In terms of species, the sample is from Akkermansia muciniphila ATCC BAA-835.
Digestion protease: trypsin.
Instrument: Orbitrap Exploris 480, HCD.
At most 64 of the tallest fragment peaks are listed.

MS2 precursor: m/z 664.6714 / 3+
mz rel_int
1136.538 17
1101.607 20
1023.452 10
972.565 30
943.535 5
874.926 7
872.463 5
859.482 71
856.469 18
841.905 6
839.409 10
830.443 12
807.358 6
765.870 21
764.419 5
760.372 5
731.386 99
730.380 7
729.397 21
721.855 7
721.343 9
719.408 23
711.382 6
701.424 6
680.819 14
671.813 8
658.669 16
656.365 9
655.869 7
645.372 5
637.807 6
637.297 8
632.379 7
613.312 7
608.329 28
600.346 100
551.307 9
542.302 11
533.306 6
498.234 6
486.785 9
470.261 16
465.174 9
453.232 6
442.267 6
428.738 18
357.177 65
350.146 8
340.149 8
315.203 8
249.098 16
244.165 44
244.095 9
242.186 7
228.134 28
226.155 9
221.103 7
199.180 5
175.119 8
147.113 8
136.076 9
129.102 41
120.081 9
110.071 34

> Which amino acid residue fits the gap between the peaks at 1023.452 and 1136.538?
The residue mass of leucine or isoleucine (L/I) is 113.084, which matches the gap of 113.086.

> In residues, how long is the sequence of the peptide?
It contains 18 residues.

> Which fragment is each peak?
110.071 = immonium H | 120.081 = immonium F | 129.102 = y1-H2O | 147.113 = y1 | 221.103 = a2 | 226.155 = y2-H2O | 244.165 = y2 | 249.098 = b2 | 315.203 = y3 | 350.146 = b3 | 428.738 = y8++ | 465.174 = b4 | 533.306 = y5 | 632.379 = y6 | 637.297 = b11++ | 658.669 = parent-H2O+++ | 671.813 = b12-H2O++ | 680.819 = b12++ | 719.408 = y7 | 721.343 = b13-H2O++ | 764.419 = y14++ | 765.870 = b14++ | 807.358 = b7 | 839.409 = b15++ | 856.469 = y8 | 872.463 = y16++ | 874.926 = b16++ | 1023.452 = b9 | 1136.538 = b10

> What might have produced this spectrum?
[Gln->pyro-Glu]-QHTDKVDCLLHSVAFAPK (confidence 99%)

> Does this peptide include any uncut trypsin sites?
Count: 1. Location: after K5.

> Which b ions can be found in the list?
b2, b3, b4, b7, b9, b10, b11, b12, b14, b15 and b16.

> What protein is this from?
Enoyl-[acyl-carrier-protein] reductase [NADH] (Amuc_1642, B2UM18), residues 84 to 101.

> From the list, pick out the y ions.
y1, y2, y3, y5, y6, y7, y8, y14 and y16.